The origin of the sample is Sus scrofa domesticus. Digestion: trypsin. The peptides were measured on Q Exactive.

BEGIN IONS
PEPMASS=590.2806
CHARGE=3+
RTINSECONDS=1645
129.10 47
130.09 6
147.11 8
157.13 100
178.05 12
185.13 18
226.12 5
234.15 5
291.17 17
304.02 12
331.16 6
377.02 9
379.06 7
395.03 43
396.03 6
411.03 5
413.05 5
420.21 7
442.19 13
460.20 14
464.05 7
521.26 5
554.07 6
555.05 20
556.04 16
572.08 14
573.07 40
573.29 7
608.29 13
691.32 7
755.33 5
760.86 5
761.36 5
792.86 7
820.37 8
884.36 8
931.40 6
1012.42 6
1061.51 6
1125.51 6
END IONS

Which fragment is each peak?
147.11 [y1], 234.15 [y2], 291.17 [y3], 420.21 [y4], 521.26 [y5], 608.29 [y6], 755.33 [y7], 884.36 [y8], 1012.42 [y9], 1125.51 [y10], 792.86 [y14^2], 185.13 [b2], 129.10 [y1-H2O], 130.09 [y1-NH3], 691.32 [y7-CH4SO], 820.37 [y8-CH4SO], 1061.51 [y10-CH4SO], 760.86 [y14-CH4SO^2], 157.13 [a2], 331.16 [int. SDK], 460.20 [int. SDKE], 761.36 [y14-CH4SO^2 iso1]

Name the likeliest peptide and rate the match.
#1 AISDKELQEM(ox)STEGSK, high

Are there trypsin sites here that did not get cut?
Missed cleavage count: 1; located after K5.

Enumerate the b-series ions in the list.
b2.

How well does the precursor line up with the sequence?
Taking 590.2805 as the calculated m/z, the error equals +0.2 ppm.

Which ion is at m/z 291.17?
You are looking at y3 at m/z 291.17, which corresponds to the last 3 residues (GSK), charge 1+.